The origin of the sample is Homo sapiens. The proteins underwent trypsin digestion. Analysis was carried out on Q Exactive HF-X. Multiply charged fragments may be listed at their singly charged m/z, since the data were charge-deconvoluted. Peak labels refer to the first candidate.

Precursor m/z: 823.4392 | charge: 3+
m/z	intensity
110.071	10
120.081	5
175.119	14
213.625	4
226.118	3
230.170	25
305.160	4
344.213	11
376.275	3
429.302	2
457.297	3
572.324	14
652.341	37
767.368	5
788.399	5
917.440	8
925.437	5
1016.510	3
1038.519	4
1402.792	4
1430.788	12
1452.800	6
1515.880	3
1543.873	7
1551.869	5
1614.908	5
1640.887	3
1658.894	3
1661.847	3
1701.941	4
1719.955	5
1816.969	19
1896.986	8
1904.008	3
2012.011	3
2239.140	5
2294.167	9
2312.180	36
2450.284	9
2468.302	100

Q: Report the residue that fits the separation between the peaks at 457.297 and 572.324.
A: Peak-to-peak difference 115.027; matches aspartate (D), residue mass 115.027.

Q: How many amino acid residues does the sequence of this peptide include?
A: The peptide has 19 residues.

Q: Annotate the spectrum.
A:
m/z 175.119: y1
m/z 652.341: y6
m/z 767.368: y7
m/z 925.437: y9
m/z 1038.519: y10
m/z 1452.800: y12
m/z 1551.869: y13
m/z 1896.986: y16
m/z 2012.011: y17
m/z 344.213: b1
m/z 457.297: b2
m/z 572.324: b3
m/z 788.399: b5
m/z 917.440: b6
m/z 1016.510: b7
m/z 1430.788: b9
m/z 1543.873: b10
m/z 1614.908: b11
m/z 1701.941: b12
m/z 1816.969: b13
m/z 1904.008: b14
m/z 305.160: y2-NH3
m/z 429.302: a2
m/z 1402.792: a9
m/z 1515.880: a10
m/z 2468.302: prec
m/z 120.081: Imm-F
m/z 230.170: whole tag

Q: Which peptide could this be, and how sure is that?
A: [TMT6plex]-NIDSEEVGK[TMT6plex]IASN[Deamidated]SATAFR
Conf.: very high

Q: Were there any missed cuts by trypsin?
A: 1, after K9.

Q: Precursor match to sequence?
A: m/z (calc) = 823.4393; error = -0.1 ppm.

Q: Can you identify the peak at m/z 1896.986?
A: The peak at m/z 1896.986 comes from y16, that is, the last 16 residues (SEEVGKIASNSATAFR), charge 1+.